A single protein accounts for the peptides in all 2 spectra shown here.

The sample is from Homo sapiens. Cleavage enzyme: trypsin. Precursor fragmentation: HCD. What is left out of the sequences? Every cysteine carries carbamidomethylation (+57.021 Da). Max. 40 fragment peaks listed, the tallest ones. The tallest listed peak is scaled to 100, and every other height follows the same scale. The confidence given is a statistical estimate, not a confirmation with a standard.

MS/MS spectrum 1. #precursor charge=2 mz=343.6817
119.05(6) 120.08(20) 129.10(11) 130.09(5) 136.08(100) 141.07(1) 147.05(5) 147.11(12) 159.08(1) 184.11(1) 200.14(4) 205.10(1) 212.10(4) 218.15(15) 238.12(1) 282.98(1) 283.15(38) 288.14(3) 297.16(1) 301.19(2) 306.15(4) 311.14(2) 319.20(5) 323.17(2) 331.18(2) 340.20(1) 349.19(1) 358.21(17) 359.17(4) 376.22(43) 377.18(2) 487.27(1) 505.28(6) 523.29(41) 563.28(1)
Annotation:
147.11  y1 +K
218.15  y2 +A
319.20  y3 +T
376.22  y4 +G
523.29  y5 +F
311.14  b2 +YF
129.10  y1-H2O
130.09  y1-NH3
200.14  y2-H2O
301.19  y3-H2O
358.21  y4-H2O
505.28  y5-H2O
283.15  a2
141.07  internal GT-H2O
159.08  internal GT
205.10  internal FG
288.14  internal FGT-H2O
306.15  internal FGT
377.18  internal FGTA
120.08  imm F
136.08  imm Y
Best match: YFGTAK
Certainty: 0.99
Close rivals: none found

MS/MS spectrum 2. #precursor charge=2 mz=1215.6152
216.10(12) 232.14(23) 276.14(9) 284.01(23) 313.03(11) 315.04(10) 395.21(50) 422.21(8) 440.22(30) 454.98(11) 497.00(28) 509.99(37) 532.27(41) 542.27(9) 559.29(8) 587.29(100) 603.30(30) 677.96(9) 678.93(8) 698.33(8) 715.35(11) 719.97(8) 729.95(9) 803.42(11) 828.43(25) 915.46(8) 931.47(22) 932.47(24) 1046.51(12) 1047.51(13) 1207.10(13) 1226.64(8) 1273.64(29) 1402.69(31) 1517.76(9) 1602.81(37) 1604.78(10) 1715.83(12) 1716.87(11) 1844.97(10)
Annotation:
232.14  y2 +GR
395.21  y3 +Y
532.27  y4 +H
603.30  y5 +A
803.42  y7 +SL
931.47  y8 +Q
1046.51  y9 +D
1273.64  y11 +NL
1402.69  y12 +E
1602.81  y14 +SI
440.22  b4
587.29  b5 +F
715.35  b6 +Q
828.43  b7 +L
915.46  b8 +S
422.21  b4-H2O
698.33  b6-NH3
559.29  a5
1207.10  prec-NH3++
216.10  internal TN
276.14  internal FQ
932.47  y8 M+1
1047.51  y9 M+1
Best match: [Gln->pyro-Glu]-QITNFQLSIENLDQSLAHYGR
Certainty: 0.99
Close rivals: none found

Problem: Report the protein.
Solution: Proto-oncogene vav (VAV1, P15498).

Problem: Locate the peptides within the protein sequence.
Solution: QITNFQLSIENLDQSLAHYGR (382-402), YFGTAK (783-788).

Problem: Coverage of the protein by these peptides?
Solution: 3% of the protein: 27 of 845 residues.